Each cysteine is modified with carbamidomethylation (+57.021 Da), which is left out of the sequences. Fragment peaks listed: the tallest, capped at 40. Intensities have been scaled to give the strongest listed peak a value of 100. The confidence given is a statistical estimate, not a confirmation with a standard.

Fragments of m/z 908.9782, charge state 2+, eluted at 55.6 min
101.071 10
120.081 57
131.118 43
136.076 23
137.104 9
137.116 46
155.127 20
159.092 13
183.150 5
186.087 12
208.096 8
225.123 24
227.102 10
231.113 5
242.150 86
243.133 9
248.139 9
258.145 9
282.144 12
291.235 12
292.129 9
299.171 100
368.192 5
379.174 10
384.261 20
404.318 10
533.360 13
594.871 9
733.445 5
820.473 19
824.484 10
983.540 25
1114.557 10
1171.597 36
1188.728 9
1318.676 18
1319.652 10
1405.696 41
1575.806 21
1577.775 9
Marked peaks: 155.127 y1 +K(+8.01); 291.235 y2 +K(+8.01); 404.318 y3 +L; 533.360 y4 +E; 733.445 y6 +AE; 820.473 y7 +S; 983.540 y8 +Y; 1114.557 y9 +M; 1171.597 y10 +G; 1318.676 y11 +F; 1405.696 y12 +S; 1575.806 y14 +GI; 242.150 b2 +LQ; 299.171 b3 +G; 137.116 y1-H2O; 225.123 b2-NH3; 282.144 b3-NH3; 186.087 int. QG; 243.133 int. EL; 258.145 int. GIS; 292.129 int. SFG; 101.071 immonium Q; 120.081 immonium F; 136.076 immonium Y
Possible sequences:
#1 LQGISFGMYSAEELK(+8.01)K(+8.01) - 99%
PTMs: a heavy SILAC label on K15 and a heavy SILAC label on K16; Matched intensity: 77%; Backbone bonds with an ion: 13 of 15; Neutral mass: 1815.942 Da

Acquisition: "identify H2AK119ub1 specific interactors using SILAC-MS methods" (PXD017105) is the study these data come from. The origin of the sample is Homo sapiens. Experimental condition: strain: HEK293T; material: nuclear extract pull-down; extract: mononucleosome pull-down, in-gel digest; bait: H2AK119ub1 mononucleosome and unmodified H2A mononucleosome mixed. For digestion, trypsin was used. Run on Q Exactive, fragmented with HCD.